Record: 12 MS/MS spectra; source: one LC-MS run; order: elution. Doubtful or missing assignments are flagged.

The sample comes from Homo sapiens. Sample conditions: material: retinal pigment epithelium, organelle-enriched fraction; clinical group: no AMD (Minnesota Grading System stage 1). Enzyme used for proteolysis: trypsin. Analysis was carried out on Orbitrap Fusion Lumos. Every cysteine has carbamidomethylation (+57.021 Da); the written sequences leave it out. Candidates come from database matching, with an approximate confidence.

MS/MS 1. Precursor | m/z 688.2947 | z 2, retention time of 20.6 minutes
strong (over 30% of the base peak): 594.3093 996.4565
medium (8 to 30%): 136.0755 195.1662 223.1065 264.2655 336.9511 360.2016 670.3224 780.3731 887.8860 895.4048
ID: YSETDADPHNAR
How sure: strong, 90%
Alternative assignments: none
Share of listed intensity explained: 76%
From protein: Stearoyl-CoA desaturase 5 (SCD5, Q86SK9)
Location: 137-148
Organism: Homo sapiens
Fragment assignments: 136.0755 (imm Y); 223.1065 (a2); 360.2016 (y3); 594.3093 (y5); 780.3731 (y7); 895.4048 (y8); 996.4565 (y9)

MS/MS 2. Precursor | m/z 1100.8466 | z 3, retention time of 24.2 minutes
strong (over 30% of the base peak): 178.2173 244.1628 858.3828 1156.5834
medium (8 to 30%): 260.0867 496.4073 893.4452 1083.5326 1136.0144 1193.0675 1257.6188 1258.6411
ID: SDGAPASDSKPGSSEAAPSSKETPAATEAPSSTPK
How sure: weak, 60%
Alternative assignments: something unlisted [weak, 40%]
Fragment assignments: 244.1628 (y2); 260.0867 (b3); 893.4452 (y18++); 1136.0144 (y24-NH3++); 1156.5834 (y12); 1193.0675 (y25++); 1257.6188 (y13)

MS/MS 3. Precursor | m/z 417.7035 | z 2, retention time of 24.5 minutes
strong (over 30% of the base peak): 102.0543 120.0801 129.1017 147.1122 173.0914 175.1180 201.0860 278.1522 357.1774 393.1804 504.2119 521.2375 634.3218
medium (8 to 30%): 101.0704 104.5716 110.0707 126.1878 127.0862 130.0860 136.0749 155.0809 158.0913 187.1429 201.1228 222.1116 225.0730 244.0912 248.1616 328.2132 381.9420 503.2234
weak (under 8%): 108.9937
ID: AEIQDMK
How sure: very strong, 99%
Alternative assignments: none
Share of listed intensity explained: 68%
From protein: Guided entry of tail-anchored proteins factor 1 (GET1, O00258)
Location: 51-57
Organism: Homo sapiens
Fragment assignments: 101.0704 (imm Q); 102.0543 (imm E); 129.1017 (y1-H2O); 130.0860 (y1-NH3); 147.1122 (y1); 173.0914 (a2); 201.0860 (b2); 244.0912 (internal QD); 278.1522 (y2); 357.1774 (internal IQD); 393.1804 (y3); 503.2234 (y4-H2O); 504.2119 (y4-NH3); 521.2375 (y4); 634.3218 (y5)

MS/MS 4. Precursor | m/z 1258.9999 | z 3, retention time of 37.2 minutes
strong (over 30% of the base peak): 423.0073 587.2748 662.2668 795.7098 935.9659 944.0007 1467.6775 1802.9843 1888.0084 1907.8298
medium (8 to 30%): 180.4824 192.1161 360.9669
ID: AVYLLSAGQDVQGTSVIANLPFLM[+15.9949]RQNPTETLRR
How sure: weak, 60%
Alternative assignments: something unlisted [weak, 40%]
Fragment assignments: 1802.9843 (y32++); 1888.0084 (b19)

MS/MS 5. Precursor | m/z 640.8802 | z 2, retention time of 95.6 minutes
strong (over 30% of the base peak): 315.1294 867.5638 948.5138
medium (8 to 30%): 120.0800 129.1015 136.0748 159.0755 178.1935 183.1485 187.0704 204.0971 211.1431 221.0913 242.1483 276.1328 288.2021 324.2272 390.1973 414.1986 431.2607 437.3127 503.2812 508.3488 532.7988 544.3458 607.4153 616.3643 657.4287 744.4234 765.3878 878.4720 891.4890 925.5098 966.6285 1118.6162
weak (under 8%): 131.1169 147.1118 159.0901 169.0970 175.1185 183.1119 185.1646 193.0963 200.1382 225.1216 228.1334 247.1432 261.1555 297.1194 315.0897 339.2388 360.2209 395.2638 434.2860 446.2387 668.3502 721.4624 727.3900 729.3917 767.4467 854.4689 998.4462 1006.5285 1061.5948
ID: DAQVPIILAVNK
How sure: very strong, 99%
Alternative assignments: none
Share of listed intensity explained: 46%
From protein: Translation initiation factor IF-2, mitochondrial (MTIF2, P46199)
Location: 278-289
Organism: Homo sapiens
Fragment assignments: 129.1015 (y1-H2O); 147.1118 (y1); 159.0755 (a2); 187.0704 (b2); 261.1555 (y2); 297.1194 (b3-H2O); 315.1294 (b3); 324.2272 (internal PII); 360.2209 (y3); 414.1986 (b4); 431.2607 (y4); 434.2860 (y8++); 437.3127 (internal PIIL); 508.3488 (internal PIILA); 544.3458 (y5); 607.4153 (internal PIILAV); 657.4287 (y6); 867.5638 (y8); 966.6285 (y9)
Likely interfering peptide: YGLGFQIIGGEK (2+, m/z 641.34): 221.0913 (b2); 390.1973 (y4); 503.2812 (y5); 616.3643 (y6); 744.4234 (y7); 891.4890 (y8); 948.5138 (y9); 1006.5285 (b10); 1061.5948 (y10); 1118.6162 (y11)

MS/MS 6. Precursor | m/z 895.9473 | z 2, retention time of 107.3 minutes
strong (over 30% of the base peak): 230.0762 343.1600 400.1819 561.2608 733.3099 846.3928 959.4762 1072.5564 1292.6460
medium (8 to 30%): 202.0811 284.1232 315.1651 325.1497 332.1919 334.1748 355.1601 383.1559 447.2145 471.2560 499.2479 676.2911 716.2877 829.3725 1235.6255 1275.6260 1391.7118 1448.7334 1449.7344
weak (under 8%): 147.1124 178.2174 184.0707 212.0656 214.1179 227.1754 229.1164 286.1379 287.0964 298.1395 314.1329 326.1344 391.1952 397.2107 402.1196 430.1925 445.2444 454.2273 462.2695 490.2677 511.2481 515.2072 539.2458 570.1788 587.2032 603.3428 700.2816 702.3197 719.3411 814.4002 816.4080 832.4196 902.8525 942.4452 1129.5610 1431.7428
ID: NDLGVGYLLIGDNDNAK
How sure: very strong, 99%
Alternative assignments: none
Share of listed intensity explained: 84%
From protein: Aspartyl/asparaginyl beta-hydroxylase (ASPH, Q12797)
Location: 458-474
Organism: Homo sapiens
Fragment assignments: 147.1124 (y1); 202.0811 (a2); 212.0656 (b2-H2O); 214.1179 (internal GVG); 227.1754 (internal LL); 229.1164 (internal DL); 230.0762 (b2); 286.1379 (internal DLG); 287.0964 (internal GDN); 315.1651 (a3); 325.1497 (b3-H2O); 326.1344 (b3-NH3); 332.1919 (y3); 334.1748 (internal GYL); 343.1600 (b3); 383.1559 (b4-NH3); 400.1819 (b4); 430.1925 (y4-NH3); 447.2145 (y4); 471.2560 (a5); 499.2479 (b5); 539.2458 (b6-NH3); 561.2608 (y5); 676.2911 (y6); 716.2877 (y7-NH3); 733.3099 (y7); 814.4002 (b8-H2O); 829.3725 (y8-NH3); 832.4196 (b8); 846.3928 (y8); 942.4452 (y9-NH3); 959.4762 (y9); 1072.5564 (y10); 1235.6255 (y11); 1275.6260 (y12-NH3); 1292.6460 (y12); 1391.7118 (y13); 1448.7334 (y14); 1449.7344 (y14 M+1)

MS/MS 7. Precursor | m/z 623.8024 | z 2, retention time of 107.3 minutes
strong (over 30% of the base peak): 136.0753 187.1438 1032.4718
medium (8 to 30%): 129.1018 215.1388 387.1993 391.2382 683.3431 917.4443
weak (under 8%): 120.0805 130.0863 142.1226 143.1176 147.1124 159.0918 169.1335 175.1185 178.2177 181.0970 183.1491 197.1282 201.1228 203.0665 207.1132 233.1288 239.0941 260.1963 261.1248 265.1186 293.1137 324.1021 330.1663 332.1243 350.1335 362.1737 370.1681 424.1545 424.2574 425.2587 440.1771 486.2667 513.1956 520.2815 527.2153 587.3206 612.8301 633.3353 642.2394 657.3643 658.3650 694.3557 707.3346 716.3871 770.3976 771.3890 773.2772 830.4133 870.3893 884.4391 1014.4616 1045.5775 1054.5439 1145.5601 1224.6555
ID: TLDSFYEMLK
How sure: very strong, 99%
Alternative assignments: none
Share of listed intensity explained: 68%
From protein: Inositol 1,4,5-trisphosphate receptor-interacting protein (ITPRIP, Q8IWB1)
Location: 516-525
Organism: Homo sapiens
Fragment assignments: 120.0805 (imm F); 129.1018 (y1-H2O); 130.0863 (y1-NH3); 136.0753 (imm Y); 147.1124 (y1); 187.1438 (a2); 197.1282 (b2-H2O); 203.0665 (internal DS); 215.1388 (b2); 260.1963 (y2); 265.1186 (internal YE-CO); 293.1137 (internal YE); 330.1663 (b3); 332.1243 (internal DSF-H2O); 350.1335 (internal DSF); 391.2382 (y3); 424.1545 (internal YEM); 513.1956 (internal DSFY); 520.2815 (y4); 527.2153 (internal SFYE); 683.3431 (y5); 830.4133 (y6); 917.4443 (y7); 1014.4616 (y8-H2O); 1032.4718 (y8); 1145.5601 (y9)

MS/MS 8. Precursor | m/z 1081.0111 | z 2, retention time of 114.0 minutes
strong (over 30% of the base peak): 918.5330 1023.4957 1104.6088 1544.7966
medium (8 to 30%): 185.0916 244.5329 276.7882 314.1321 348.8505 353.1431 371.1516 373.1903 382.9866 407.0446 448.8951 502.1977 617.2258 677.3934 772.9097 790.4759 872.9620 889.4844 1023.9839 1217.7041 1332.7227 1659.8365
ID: DPTGMDPDDIWQLSSSLKR
How sure: very strong, 99%
Alternative assignments: none
Share of listed intensity explained: 78%
From protein: Signal peptidase complex subunit 2 (SPCS2, Q15005)
Location: 147-165
Organism: Homo sapiens
Fragment assignments: 185.0916 (a2); 314.1321 (b3); 353.1431 (b4-H2O); 371.1516 (b4); 502.1977 (b5); 617.2258 (b6); 677.3934 (y6); 772.9097 (y13++); 790.4759 (y7); 918.5330 (y8); 1023.4957 (y18++); 1104.6088 (y9); 1217.7041 (y10); 1332.7227 (y11); 1544.7966 (y13); 1659.8365 (y14)

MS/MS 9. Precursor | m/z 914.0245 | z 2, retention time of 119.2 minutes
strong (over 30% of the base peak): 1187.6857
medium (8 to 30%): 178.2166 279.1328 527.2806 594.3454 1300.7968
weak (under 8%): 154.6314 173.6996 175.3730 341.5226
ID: AVENLIPPVQHILLDR
How sure: weak, 60%
Alternative assignments: something unlisted [weak, 40%]
Fragment assignments: 527.2806 (b5); 594.3454 (y10++); 1187.6857 (y10); 1300.7968 (y11)

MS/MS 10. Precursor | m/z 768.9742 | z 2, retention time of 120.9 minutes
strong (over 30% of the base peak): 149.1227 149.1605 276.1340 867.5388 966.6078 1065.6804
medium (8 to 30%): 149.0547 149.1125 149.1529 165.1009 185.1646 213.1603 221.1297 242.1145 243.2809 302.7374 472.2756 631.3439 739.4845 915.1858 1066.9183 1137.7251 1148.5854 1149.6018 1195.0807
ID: VLSTAVVGAPLLLGAR
How sure: strong, 90%
Alternative assignments: none
Share of listed intensity explained: 41%
From protein: Uncharacterized aarF domain-containing protein kinase 5 (ADCK5, Q3MIX3)
Location: 50-65
Organism: Homo sapiens
Fragment assignments: 185.1646 (a2); 213.1603 (b2); 472.2756 (b5); 739.4845 (y7); 867.5388 (y9); 966.6078 (y10); 1065.6804 (y11)

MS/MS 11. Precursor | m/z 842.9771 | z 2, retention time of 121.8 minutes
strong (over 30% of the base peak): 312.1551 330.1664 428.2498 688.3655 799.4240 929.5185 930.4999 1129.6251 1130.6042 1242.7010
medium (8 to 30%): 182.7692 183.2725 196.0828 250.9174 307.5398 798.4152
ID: ESILLTVIQPYPSPK
How sure: strong, 90%
Alternative assignments: none
Share of listed intensity explained: 58%
From protein: FERM and PDZ domain-containing protein 4 (FRMPD4, Q14CM0)
Location: 145-159
Organism: Homo sapiens
Fragment assignments: 312.1551 (b3-H2O); 330.1664 (b3); 428.2498 (y4); 688.3655 (y6); 798.4152 (y7-H2O); 1129.6251 (y10); 1242.7010 (y11)

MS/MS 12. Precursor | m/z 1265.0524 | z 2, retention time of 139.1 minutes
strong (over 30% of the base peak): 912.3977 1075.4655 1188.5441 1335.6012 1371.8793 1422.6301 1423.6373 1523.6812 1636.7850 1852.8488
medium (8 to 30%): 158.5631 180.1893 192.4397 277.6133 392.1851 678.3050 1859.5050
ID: SLDDSCSQLTSFLYSFCQQSR
How sure: strong, 90%
Alternative assignments: none
Share of listed intensity explained: 72%
From protein: Glycogen [starch] synthase, muscle (GYS1, P13807)
Location: 559-579
Organism: Homo sapiens
Fragment assignments: 678.3050 (y5); 912.3977 (y7); 1075.4655 (y8); 1188.5441 (y9); 1335.6012 (y10); 1422.6301 (y11); 1423.6373 (y11 M+1); 1523.6812 (y12); 1636.7850 (y13)